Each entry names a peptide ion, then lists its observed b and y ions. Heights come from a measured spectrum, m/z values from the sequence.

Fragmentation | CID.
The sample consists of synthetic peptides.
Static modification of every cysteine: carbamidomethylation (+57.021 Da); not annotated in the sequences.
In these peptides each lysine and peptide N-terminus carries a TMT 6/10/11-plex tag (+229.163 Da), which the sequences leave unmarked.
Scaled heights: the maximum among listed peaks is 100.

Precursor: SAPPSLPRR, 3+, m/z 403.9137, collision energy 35
[
175.119 (rel. int. 25) <y1>
214.640 (rel. int. 25) <y3++>
271.182 (rel. int. 8) <y4++>
314.698 (rel. int. 4) <y5++>
317.202 (rel. int. 5) <b1>
331.220 (rel. int. 3) <y2>
363.224 (rel. int. 5) <y6++>
388.239 (rel. int. 100) <b2>
411.751 (rel. int. 43) <y7++>
428.273 (rel. int. 61) <y3>
447.269 (rel. int. 11) <y8++>
485.292 (rel. int. 9) <b3>
518.311 (rel. int. 34) <b8++>
541.357 (rel. int. 8) <y4>
628.389 (rel. int. 7) <y5>
669.377 (rel. int. 32) <b5>
725.442 (rel. int. 4) <y6>
782.461 (rel. int. 8) <b6>
]

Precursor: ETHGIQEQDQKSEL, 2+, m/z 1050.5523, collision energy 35
[
359.213 (rel. int. 9) <b1>
460.260 (rel. int. 9) <b2>
597.319 (rel. int. 17) <b3>
654.341 (rel. int. 18) <b4>
698.339 (rel. int. 2) <b10++>
705.434 (rel. int. 9) <y4>
752.396 (rel. int. 2) <y11++>
767.425 (rel. int. 23) <b5>
820.926 (rel. int. 5) <y12++>
833.493 (rel. int. 78) <y5>
871.450 (rel. int. 18) <y13++>
876.968 (rel. int. 40) <b11++>
895.484 (rel. int. 19) <b6>
920.484 (rel. int. 16) <b12++>
948.520 (rel. int. 13) <y6>
985.005 (rel. int. 51) <b13++>
1024.526 (rel. int. 22) <b7>
1076.578 (rel. int. 18) <y7>
1152.585 (rel. int. 9) <b8>
1205.621 (rel. int. 19) <y8>
1267.612 (rel. int. 100) <b9>
1333.680 (rel. int. 23) <y9>
1395.670 (rel. int. 8) <b10>
1446.764 (rel. int. 11) <y10>
1503.785 (rel. int. 51) <y11>
1640.844 (rel. int. 15) <y12>
1741.892 (rel. int. 14) <y13>
]

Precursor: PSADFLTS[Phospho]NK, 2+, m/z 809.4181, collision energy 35
[
376.276 (rel. int. 17) <y1>
414.255 (rel. int. 7) <b2>
485.292 (rel. int. 10) <b3>
490.319 (rel. int. 48) <y2>
600.319 (rel. int. 100) <b4>
602.794 (rel. int. 4) <y8++>
646.310 (rel. int. 2) <y9++>
657.317 (rel. int. 6) <y3>
747.387 (rel. int. 22) <b5>
758.365 (rel. int. 8) <y4>
860.472 (rel. int. 25) <b6>
871.449 (rel. int. 7) <y5>
961.519 (rel. int. 10) <b7>
1018.517 (rel. int. 44) <y6>
1128.518 (rel. int. 3) <b8>
1133.544 (rel. int. 5) <y7>
1204.581 (rel. int. 4) <y8>
1242.561 (rel. int. 4) <b9>
1291.613 (rel. int. 6) <y9>
]

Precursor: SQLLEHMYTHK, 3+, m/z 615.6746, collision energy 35
[
257.171 (rel. int. 5) <y2++>
317.202 (rel. int. 5) <b1>
376.276 (rel. int. 71) <y1>
389.226 (rel. int. 9) <y4++>
445.261 (rel. int. 3) <b2>
454.747 (rel. int. 9) <y5++>
469.269 (rel. int. 100) <b6++>
513.335 (rel. int. 41) <y2>
523.276 (rel. int. 24) <y6++>
534.789 (rel. int. 26) <b7++>
558.345 (rel. int. 21) <b3>
587.797 (rel. int. 60) <y7++>
644.339 (rel. int. 7) <y8++>
666.845 (rel. int. 19) <b9++>
671.429 (rel. int. 21) <b4>
700.882 (rel. int. 9) <y9++>
735.374 (rel. int. 16) <b10++>
764.911 (rel. int. 5) <y10++>
777.446 (rel. int. 52) <y4>
800.472 (rel. int. 48) <b5>
908.486 (rel. int. 14) <y5>
937.530 (rel. int. 12) <b6>
1068.571 (rel. int. 2) <b7>
1231.634 (rel. int. 2) <b8>
]

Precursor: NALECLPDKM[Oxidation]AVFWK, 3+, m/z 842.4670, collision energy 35
[
344.213 (rel. int. 11) <b1>
376.276 (rel. int. 12) <y1>
415.250 (rel. int. 11) <b2>
528.334 (rel. int. 15) <b3>
562.355 (rel. int. 23) <y2>
657.377 (rel. int. 24) <b4>
692.415 (rel. int. 100) <y7++>
709.423 (rel. int. 33) <y3>
750.418 (rel. int. 27) <b9++>
798.455 (rel. int. 32) <y9++>
808.492 (rel. int. 13) <y4>
817.408 (rel. int. 17) <b5>
823.936 (rel. int. 19) <b10++>
854.997 (rel. int. 2) <y10++>
859.455 (rel. int. 14) <b11++>
879.529 (rel. int. 12) <y5>
908.989 (rel. int. 21) <b12++>
930.492 (rel. int. 32) <b6>
935.012 (rel. int. 20) <y11++>
982.523 (rel. int. 20) <b13++>
999.533 (rel. int. 14) <y12++>
1026.564 (rel. int. 4) <y6>
1027.544 (rel. int. 4) <b7>
1056.075 (rel. int. 13) <y13++>
1075.563 (rel. int. 8) <b14++>
1091.594 (rel. int. 10) <y14++>
1142.571 (rel. int. 65) <b8>
1383.822 (rel. int. 1) <y7>
1498.849 (rel. int. 1) <y8>
]

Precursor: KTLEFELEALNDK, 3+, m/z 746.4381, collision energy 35
[
344.742 (rel. int. 4) <b2++>
376.276 (rel. int. 21) <y1>
401.284 (rel. int. 66) <b3++>
465.805 (rel. int. 9) <b4++>
491.303 (rel. int. 10) <y2>
516.300 (rel. int. 3) <y7++>
539.339 (rel. int. 11) <b5++>
587.428 (rel. int. 5) <b1>
603.860 (rel. int. 46) <b6++>
605.346 (rel. int. 51) <y3>
654.356 (rel. int. 2) <y9++>
660.402 (rel. int. 35) <b7++>
688.476 (rel. int. 2) <b2>
718.430 (rel. int. 35) <y4>
724.924 (rel. int. 100) <b8++>
760.442 (rel. int. 77) <b9++>
775.419 (rel. int. 2) <y11++>
789.467 (rel. int. 21) <y5>
816.984 (rel. int. 38) <b10++>
874.006 (rel. int. 14) <b11++>
918.509 (rel. int. 13) <y6>
930.602 (rel. int. 1) <b4>
931.519 (rel. int. 25) <b12++>
1031.593 (rel. int. 7) <y7>
1160.636 (rel. int. 2) <y8>
1206.714 (rel. int. 3) <b6>
1319.797 (rel. int. 6) <b7>
1632.961 (rel. int. 1) <b10>
]

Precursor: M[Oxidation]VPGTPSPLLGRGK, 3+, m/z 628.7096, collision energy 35
[
377.206 (rel. int. 12) <b1>
476.274 (rel. int. 25) <b2>
577.366 (rel. int. 12) <y9++>
704.927 (rel. int. 100) <y12++>
754.926 (rel. int. 50) <b13++>
]

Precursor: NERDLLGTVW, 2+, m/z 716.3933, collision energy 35
[
205.097 (rel. int. 2) <y1>
304.166 (rel. int. 6) <y2>
344.213 (rel. int. 5) <b1>
429.238 (rel. int. 8) <b5++>
462.235 (rel. int. 2) <y4>
473.256 (rel. int. 12) <b2>
485.780 (rel. int. 18) <b6++>
514.290 (rel. int. 18) <b7++>
564.814 (rel. int. 70) <b8++>
575.319 (rel. int. 2) <y5>
614.348 (rel. int. 100) <b9++>
629.357 (rel. int. 5) <b3>
688.403 (rel. int. 11) <y6>
744.384 (rel. int. 40) <b4>
857.468 (rel. int. 7) <b5>
959.531 (rel. int. 11) <y8>
970.552 (rel. int. 13) <b6>
1027.573 (rel. int. 7) <b7>
1088.573 (rel. int. 4) <y9>
1128.621 (rel. int. 18) <b8>
1227.689 (rel. int. 13) <b9>
]

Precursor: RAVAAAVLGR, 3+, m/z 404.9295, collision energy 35
[
173.116 (rel. int. 3) <y3++>
175.119 (rel. int. 19) <y1>
193.639 (rel. int. 19) <b1++>
222.650 (rel. int. 3) <y4++>
229.158 (rel. int. 12) <b2++>
232.140 (rel. int. 16) <y2>
278.692 (rel. int. 9) <b3++>
293.687 (rel. int. 1) <y6++>
314.211 (rel. int. 16) <b4++>
329.206 (rel. int. 2) <y7++>
345.224 (rel. int. 59) <y3>
349.729 (rel. int. 28) <b5++>
378.740 (rel. int. 1) <y8++>
385.248 (rel. int. 73) <b6++>
434.782 (rel. int. 100) <b7++>
444.293 (rel. int. 43) <y4>
457.308 (rel. int. 2) <b2>
491.324 (rel. int. 46) <b8++>
515.330 (rel. int. 43) <y5>
519.835 (rel. int. 28) <b9++>
556.377 (rel. int. 4) <b3>
586.367 (rel. int. 28) <y6>
627.414 (rel. int. 5) <b4>
657.404 (rel. int. 13) <y7>
698.451 (rel. int. 5) <b5>
756.473 (rel. int. 6) <y8>
769.488 (rel. int. 18) <b6>
827.510 (rel. int. 4) <y9>
868.557 (rel. int. 12) <b7>
]

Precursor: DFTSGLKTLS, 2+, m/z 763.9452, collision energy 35
[
345.197 (rel. int. 26) <b1>
492.266 (rel. int. 12) <b2>
593.313 (rel. int. 12) <b3>
604.358 (rel. int. 42) <b7++>
654.882 (rel. int. 54) <b8++>
677.440 (rel. int. 13) <y4>
680.345 (rel. int. 11) <b4>
711.424 (rel. int. 100) <b9++>
737.367 (rel. int. 9) <b5>
790.524 (rel. int. 4) <y5>
847.545 (rel. int. 14) <y6>
850.451 (rel. int. 12) <b6>
934.577 (rel. int. 18) <y7>
1035.625 (rel. int. 18) <y8>
1182.693 (rel. int. 21) <y9>
]

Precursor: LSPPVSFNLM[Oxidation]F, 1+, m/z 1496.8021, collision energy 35
[
430.286 (rel. int. 4) <b2>
527.339 (rel. int. 1) <b3>
723.460 (rel. int. 21) <b5>
774.349 (rel. int. 2) <y6>
810.492 (rel. int. 13) <b6>
957.561 (rel. int. 18) <b7>
970.470 (rel. int. 5) <y8>
1067.523 (rel. int. 100) <y9>
1071.604 (rel. int. 31) <b8>
1154.555 (rel. int. 24) <y10>
1184.688 (rel. int. 60) <b9>
1331.723 (rel. int. 40) <b10>
]